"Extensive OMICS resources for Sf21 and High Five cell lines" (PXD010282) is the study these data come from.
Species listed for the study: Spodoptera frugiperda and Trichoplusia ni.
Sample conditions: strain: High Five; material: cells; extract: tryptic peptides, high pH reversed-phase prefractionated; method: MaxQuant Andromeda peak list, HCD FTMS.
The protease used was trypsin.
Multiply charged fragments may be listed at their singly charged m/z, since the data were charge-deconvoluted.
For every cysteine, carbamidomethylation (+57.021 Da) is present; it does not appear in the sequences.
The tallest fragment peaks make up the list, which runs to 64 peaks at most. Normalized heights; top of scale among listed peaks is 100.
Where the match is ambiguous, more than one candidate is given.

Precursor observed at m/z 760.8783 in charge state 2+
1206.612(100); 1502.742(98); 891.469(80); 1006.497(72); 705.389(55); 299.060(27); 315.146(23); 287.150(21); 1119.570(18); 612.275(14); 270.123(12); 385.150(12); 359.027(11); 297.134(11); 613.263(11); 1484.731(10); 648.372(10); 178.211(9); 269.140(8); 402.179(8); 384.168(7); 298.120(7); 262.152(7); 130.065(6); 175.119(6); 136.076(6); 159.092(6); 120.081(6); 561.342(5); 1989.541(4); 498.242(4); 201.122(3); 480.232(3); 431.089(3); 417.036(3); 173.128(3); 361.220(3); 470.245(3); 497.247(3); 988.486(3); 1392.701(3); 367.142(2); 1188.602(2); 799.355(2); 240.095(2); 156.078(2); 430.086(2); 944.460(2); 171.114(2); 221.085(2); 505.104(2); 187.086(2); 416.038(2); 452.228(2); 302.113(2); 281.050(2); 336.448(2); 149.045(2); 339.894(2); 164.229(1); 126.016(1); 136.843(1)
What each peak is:
  175.12 y1 +R
  262.15 y2 +S
  361.22 y3 +V
  561.34 y5 +SL
  648.37 y6 +S
  705.39 y7 +G
  891.47 y8 +W
  1006.50 y9 +D
  1119.57 y10 +L
  1206.61 y11 +S
  1392.70 y12 +W
  315.15 b2 +QW
  402.18 b3 +S
  988.49 y9-H2O
  1188.60 y11-H2O
  297.13 b2-H2O
  298.12 b2-NH3
  384.17 b3-H2O
  385.15 b3-NH3
  497.25 b4-H2O
  498.24 b4-NH3
  612.28 b5-H2O
  613.26 b5-NH3
  287.15 a2
  173.13 int. SL-CO
  201.12 int. SL
  302.11 int. DW
  159.09 imm(W)
ID: QWSLDWGSSLVSR
Estimated confidence: confident, 99%
PTMs: none
Elemental formula: C68H101N19O21
Precursor mass error: +0.1 ppm
Explained intensity: 67%
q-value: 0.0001
Order taken from the database: S9-L10